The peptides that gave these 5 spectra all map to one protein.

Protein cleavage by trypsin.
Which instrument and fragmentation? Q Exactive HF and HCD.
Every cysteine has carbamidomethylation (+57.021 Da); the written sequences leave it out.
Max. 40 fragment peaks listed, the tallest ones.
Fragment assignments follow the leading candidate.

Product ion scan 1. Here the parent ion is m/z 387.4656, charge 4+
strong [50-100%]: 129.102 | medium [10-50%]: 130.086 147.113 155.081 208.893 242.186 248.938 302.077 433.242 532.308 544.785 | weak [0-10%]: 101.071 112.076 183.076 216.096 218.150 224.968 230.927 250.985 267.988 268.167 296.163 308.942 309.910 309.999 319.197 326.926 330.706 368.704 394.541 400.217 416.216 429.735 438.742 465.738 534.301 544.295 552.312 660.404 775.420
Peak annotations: imm(Q) (101.07) | y1-H2O (129.10) | y1-NH3 (130.09) | y1 (147.11) | b2-H2O (183.08) | y2 (218.15) | b3-H2O (296.16) | y3 (319.20) | y6 2+ (330.71) | y4-NH3 (416.22) | y8-H2O 2+ (429.74) | y4 (433.24) | y8 2+ (438.74) | y5 (532.31) | y10-H2O 2+ (544.30) | y10-NH3 2+ (544.79) | b5-H2O (552.31) | y6 (660.40) | y7 (775.42)
Leading candidate: EALKQTTDKVNTAK
Estimated probability: 99%

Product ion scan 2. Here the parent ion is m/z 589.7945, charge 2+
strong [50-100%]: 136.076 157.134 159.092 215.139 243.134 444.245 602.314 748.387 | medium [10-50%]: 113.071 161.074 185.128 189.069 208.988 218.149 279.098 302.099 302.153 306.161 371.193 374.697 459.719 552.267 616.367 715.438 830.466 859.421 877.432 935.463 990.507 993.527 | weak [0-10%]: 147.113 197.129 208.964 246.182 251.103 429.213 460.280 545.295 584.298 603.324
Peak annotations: y1 (147.11) | a2 (161.07) | b2 (189.07) | b3 (302.15) | y6 2+ (374.70) | y4 (552.27) | y6 (748.39) | y7-H2O (859.42) | y7 (877.43) | y8 (990.51)
Leading candidate: GMLEPVFEEK
Estimated probability: 90%
Further peaks fit a co-eluting peptide: IEWFGTPEAK, charge 2, m/z 589.30; its peaks: y2 (218.15) | b2 (243.13) | b3 (429.21) | y4 (444.25) | y5 (545.30) | y6 (602.31) | y8 (935.46)

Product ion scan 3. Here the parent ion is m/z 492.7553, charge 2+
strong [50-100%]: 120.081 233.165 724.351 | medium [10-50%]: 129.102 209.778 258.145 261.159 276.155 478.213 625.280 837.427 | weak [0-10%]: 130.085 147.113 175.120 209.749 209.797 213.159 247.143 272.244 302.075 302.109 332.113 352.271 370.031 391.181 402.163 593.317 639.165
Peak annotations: imm(F) (120.08) | y1-H2O (129.10) | y1-NH3 (130.09) | y1 (147.11) | IV internal (213.16) | a2 (233.17) | VF internal (247.14) | y2-H2O (258.15) | b2 (261.16) | y2 (276.16) | y3 (391.18) | y4 (478.21) | y5 (625.28) | y6 (724.35) | y7 (837.43)
Leading candidate: FIVFSDEK
Estimated probability: 99%

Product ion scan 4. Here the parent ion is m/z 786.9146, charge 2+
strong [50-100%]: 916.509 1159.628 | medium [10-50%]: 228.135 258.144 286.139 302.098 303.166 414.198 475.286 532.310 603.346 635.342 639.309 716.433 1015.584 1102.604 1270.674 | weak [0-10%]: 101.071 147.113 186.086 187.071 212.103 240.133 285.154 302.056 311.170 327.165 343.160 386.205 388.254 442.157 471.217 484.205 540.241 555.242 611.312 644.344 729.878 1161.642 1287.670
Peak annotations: imm(Q) (101.07) | y1 (147.11) | QG internal (186.09) | b2 (187.07) | VQ internal (228.14) | a3 (258.14) | VQG internal (285.15) | b3 (286.14) | DVQ internal (343.16) | a4 (386.21) | y3 (388.25) | b4 (414.20) | b5 (471.22) | y4 (475.29) | y5 (532.31) | b6-H2O (540.24) | y6 (603.35) | y13-H2O 2+ (635.34) | b7-H2O (639.31) | y13 2+ (644.34) | y7 (716.43) | y9 (916.51) | y10 (1015.58) | y11 (1102.60) | y12 (1159.63) | y13-NH3 (1270.67)
Leading candidate: ADVQGSVEALAGSLQK
Estimated probability: 99%

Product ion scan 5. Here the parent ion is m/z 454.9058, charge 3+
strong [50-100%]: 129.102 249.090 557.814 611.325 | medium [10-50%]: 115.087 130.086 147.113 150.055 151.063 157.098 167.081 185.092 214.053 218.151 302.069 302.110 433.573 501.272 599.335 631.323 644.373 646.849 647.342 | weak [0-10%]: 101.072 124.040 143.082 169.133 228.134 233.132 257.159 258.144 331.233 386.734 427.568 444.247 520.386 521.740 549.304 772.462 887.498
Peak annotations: imm(Q) (101.07) | y1-H2O (129.10) | y1-NH3 (130.09) | y1 (147.11) | b2-CH4SO (185.09) | y2 (218.15) | IN internal (228.13) | b2 (249.09) | y3 (331.23) | y7 2+ (386.73) | parent-CH4SO 3+ (433.57) | y8 2+ (444.25) | y9 2+ (501.27) | y10-NH3 2+ (549.30) | y10 2+ (557.81) | y11-CH4SO 2+ (599.34) | y11 2+ (631.32) | y6 (644.37) | y7 (772.46) | y8 (887.50)
Leading candidate: TM(+15.99)INDKGQQIAK
Estimated probability: 99%

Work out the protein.
Translation initiation factor IF-2 (infB, A0A3S6QUA8, Liquorilactobacillus hordei).

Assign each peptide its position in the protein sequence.
EALKQTTDKVNTAK (48-61), TMINDKGQQIAK (511-522), FIVFSDEK (544-551), ADVQGSVEALAGSLQK (598-613), GMLEPVFEEK (687-696).

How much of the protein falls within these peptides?
The covered part amounts to 60 of 791 residues (8%).